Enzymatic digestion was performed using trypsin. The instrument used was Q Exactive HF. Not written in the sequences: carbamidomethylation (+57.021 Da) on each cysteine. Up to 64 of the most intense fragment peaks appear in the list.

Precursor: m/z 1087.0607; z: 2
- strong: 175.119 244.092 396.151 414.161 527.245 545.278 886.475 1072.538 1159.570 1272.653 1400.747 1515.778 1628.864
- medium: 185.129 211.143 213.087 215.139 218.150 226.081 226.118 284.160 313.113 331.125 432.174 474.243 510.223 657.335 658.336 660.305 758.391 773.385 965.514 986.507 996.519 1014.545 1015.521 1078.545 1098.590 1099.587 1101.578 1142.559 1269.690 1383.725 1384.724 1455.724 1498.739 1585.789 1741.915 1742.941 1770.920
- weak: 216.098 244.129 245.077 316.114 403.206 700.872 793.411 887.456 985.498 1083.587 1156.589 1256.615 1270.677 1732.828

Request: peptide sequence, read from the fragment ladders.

Precursor m/z 1087.0607 at 2+ works out to 2172.107 Da neutral mass.

We read the y series from the C-terminus, starting from water plus a proton (19.018):
y1 175.119: +156.101 = R
y3 403.206: +228.087 = possibly M + P, or N + N
y4 474.243: +71.037 = A
y5 545.278: +71.035 = A
y6 660.305: +115.027 = D
y7 773.385: +113.080 = L/I
y8 886.475: +113.090 = L/I
y9 1015.521: +129.046 = E
y10 1072.538: +57.017 = G
y11 1159.570: +87.032 = S
y12 1272.653: +113.083 = L/I
y14 1515.778: +243.125 = possibly D + K, or R + S
Spacing between the final y ion and MH+: 657.34 = residues not identified by this step

b-ion ladder, read starting at the N-terminus, from a single proton (1.007):
b2 244.092: +243.085 = possibly D + Q, or E + N, or G + W
b3 331.125: +87.033 = S
b4 432.174: +101.049 = T
b6 658.336: +226.162 = a gap consistent with L/I + L/I
b? 1014.545: +356.209 = residues not identified by this step
b? 1101.578: +87.033 = S
b? 1770.920: +669.342 = residues not identified by this step
What is left from the last b ion to MH+ less water: 384.18 = residues not identified by this step

That gives <243.085>ST<226.162><243.125>LSGELLDAA<228.087>R; these steps do not settle the rest. Any L could be I.

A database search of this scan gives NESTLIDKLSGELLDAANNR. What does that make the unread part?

243.085 Da is NE, whose residues add up to 243.086.
226.162 Da is LI, whose residues add up to 226.168.
243.125 Da is DK, whose residues add up to 243.122.
228.087 Da is NN, whose residues add up to 228.086.
The whole peptide comes to 2172.102 Da, against 2172.107 measured.

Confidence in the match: 0.99
Matched peaks:
175.119	y1
215.139	int TL
216.098	a2
226.081	b2-H2O
244.092	b2
244.129	int DK
313.113	b3-H2O
331.125	b3
403.206	y3
414.161	b4-H2O
432.174	b4
474.243	y4
527.245	b5-H2O
545.278	y5
658.336	b6
660.305	y6
700.872	b13 2+
758.391	y14 2+
773.385	y7
886.475	y8
965.514	y18 2+
1014.545	b9
1015.521	y9
1072.538	y10
1078.545	prec-NH3 2+
1101.578	b10
1159.570	y11
1272.653	y12
1498.739	y14-NH3
1515.778	y14
1770.920	b17